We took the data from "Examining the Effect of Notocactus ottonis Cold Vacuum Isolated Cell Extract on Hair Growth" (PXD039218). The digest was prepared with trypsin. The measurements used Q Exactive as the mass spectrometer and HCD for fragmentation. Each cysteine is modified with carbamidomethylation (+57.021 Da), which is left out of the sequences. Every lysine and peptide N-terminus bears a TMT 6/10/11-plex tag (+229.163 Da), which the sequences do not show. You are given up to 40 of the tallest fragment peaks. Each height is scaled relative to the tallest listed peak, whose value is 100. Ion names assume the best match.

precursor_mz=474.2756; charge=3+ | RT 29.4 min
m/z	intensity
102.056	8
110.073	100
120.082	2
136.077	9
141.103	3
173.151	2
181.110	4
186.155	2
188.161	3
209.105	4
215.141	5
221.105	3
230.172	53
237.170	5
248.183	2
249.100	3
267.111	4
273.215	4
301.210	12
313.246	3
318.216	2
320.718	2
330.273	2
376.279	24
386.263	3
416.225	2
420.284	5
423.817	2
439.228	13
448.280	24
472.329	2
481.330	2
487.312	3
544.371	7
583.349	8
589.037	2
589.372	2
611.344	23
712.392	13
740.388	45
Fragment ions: 102.056 Imm-E, 110.073 Imm-H, 120.082 Imm-F, 136.077 Imm-Y, 181.110 int HA-CO, 209.105 int HA, 230.172 whole tag, 237.170 y2++, 249.100 int EH-H2O, 267.111 int EH, 273.215 a1, 301.210 b1, 376.279 y1, 420.284 a2, 439.228 b5++, 448.280 b2, 544.371 y3, 583.349 a3, 611.344 b3, 712.392 a4, 740.388 b4
Best candidate: AFYEHAPK
Reliability: 0.99
Modifications: only the fixed ones | Elemental formula: C62[13C]8H103N13[15N]2O16 | Calculated mass: 1419.7916 Da | Protein match: Complement C3 (C3, P01027)